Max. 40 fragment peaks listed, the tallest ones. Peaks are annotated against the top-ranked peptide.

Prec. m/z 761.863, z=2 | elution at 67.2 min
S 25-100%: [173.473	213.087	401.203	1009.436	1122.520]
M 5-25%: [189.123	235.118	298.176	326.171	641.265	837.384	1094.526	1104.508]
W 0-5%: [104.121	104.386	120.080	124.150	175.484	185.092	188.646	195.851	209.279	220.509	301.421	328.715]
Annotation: y2 189.123, y4 401.203, b2 235.118, b6 641.265, b8 837.384, b10 1009.436, b11 1122.520, b11-H2O 1104.508, a11 1094.526, int PD-CO 185.092, int PD 213.087, int LPD 326.171
Candidate sequences:
1) HPGADYPVDGLPDLG, 0.90
Mods: none
Molecular formula: C68H99N17O23
Cleavages seen: 6 of 14
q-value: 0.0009
Taxon: Homo sapiens
Neutral mass: 1521.711 Da
Order taken from the database: H1-P2, G3-Y6, P7-V8, D9-G10, P12-D13, L14-G15

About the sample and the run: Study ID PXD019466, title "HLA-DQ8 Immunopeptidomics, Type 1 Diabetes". The material is from Homo sapiens. Sample conditions: material: B lymphoblastoid cells (EBV-transformed), HLA-DQ8 immunopurified peptides; extract: anti-HLA-DQ immunoaffinity, acid elution. No protease was used to prepare these peptides. Spectra from Orbitrap Fusion.